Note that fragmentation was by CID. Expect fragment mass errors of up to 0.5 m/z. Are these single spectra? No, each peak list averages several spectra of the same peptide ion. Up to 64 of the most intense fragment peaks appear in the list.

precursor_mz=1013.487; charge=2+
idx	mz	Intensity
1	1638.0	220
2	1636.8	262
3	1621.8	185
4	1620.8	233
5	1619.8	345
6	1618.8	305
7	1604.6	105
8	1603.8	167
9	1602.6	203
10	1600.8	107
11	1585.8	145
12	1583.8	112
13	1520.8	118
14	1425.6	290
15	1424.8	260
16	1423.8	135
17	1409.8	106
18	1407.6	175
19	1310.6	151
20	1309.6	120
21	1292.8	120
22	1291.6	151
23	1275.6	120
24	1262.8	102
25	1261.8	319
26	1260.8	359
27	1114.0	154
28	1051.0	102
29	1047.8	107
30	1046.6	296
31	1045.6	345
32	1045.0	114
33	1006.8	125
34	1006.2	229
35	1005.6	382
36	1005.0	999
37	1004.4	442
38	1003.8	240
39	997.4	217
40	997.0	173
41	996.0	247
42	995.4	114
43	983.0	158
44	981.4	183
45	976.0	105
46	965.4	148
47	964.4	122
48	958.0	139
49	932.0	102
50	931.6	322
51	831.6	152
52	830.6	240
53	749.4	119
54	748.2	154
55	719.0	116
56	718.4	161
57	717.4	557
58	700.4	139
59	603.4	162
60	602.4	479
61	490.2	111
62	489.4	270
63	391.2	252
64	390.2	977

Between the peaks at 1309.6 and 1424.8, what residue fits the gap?
The difference is 115.2, which corresponds to aspartate (D), residue mass 115.0.

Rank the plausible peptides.
LNTNC(cam)YSQNTLDLVSQR
Confidence: 99%

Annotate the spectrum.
{"390.2": "y_3", "489.4": "y_4", "602.4": "y_5", "717.4": "y_6", "830.6": "y_7", "931.6": "y_8", "1045.6": "y_9", "1260.8": "y_11", "1423.8": "y_12", "1583.8": "y_13", "981.4": "b_8", "1309.6": "b_11", "1424.8": "b_12", "1636.8": "b_14", "700.4": "y_6-NH3", "964.4": "b_8-NH3", "1291.6": "b_11-H2O", "1407.6": "b_12-NH3", "1520.8": "b_13-NH3", "1618.8": "b_14-H2O", "1619.8": "b_14-NH3", "1004.4": "parent-H2O²⁺", "391.2": "y_3 iso1", "490.2": "y_4 iso1", "718.4": "y_6 iso1", "831.6": "y_7 iso1", "1261.8": "y_11 iso1", "1620.8": "b_14-NH3 iso1", "1638.0": "b_14 iso1"}

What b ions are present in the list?
b8, b11, b12 and b14.

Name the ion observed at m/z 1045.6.
Ion: y_9. m/z: 1045.6. Corresponds to the last 9 residues (NTLDLVSQR), charge 1+.